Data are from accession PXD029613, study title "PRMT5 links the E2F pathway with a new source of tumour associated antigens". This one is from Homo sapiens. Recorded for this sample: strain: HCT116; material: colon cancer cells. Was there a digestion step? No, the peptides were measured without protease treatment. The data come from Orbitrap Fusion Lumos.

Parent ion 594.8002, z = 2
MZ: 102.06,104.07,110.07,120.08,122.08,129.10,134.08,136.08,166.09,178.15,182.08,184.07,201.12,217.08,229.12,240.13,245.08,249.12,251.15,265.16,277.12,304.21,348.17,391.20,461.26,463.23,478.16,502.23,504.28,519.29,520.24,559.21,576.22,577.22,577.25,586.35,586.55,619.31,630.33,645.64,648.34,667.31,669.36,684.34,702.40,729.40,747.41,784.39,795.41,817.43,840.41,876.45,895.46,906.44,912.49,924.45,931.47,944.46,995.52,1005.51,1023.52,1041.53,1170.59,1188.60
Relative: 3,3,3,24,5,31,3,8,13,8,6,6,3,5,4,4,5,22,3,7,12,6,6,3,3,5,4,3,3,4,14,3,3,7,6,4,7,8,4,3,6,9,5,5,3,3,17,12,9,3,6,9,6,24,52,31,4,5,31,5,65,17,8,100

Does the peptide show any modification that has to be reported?
No, nothing to report.

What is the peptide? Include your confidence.
1. FEKDFKEVF - 99%

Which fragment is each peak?
1188.60 → precursor
1023.52 → b8
912.49 → y7
924.45 → b7
995.52 → a8
906.44 → b7-H2O
120.08 → imm F
249.12 → a2
1041.53 → y8
520.24 → b4
166.09 → y1
277.12 → b2
784.39 → y6
795.41 → b6
667.31 → b5
265.16 → y2
895.46 → y7-NH3
669.36 → y5
1005.51 → b8-H2O
519.29 → int. KDFK
229.12 → int. EV
201.12 → int. EV-CO
391.20 → int. KDF
102.06 → imm E
504.28 → y4-H2O
502.23 → b4-H2O

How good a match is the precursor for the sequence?
Using the theoretical m/z of 594.8004, one obtains an error of -0.4 ppm.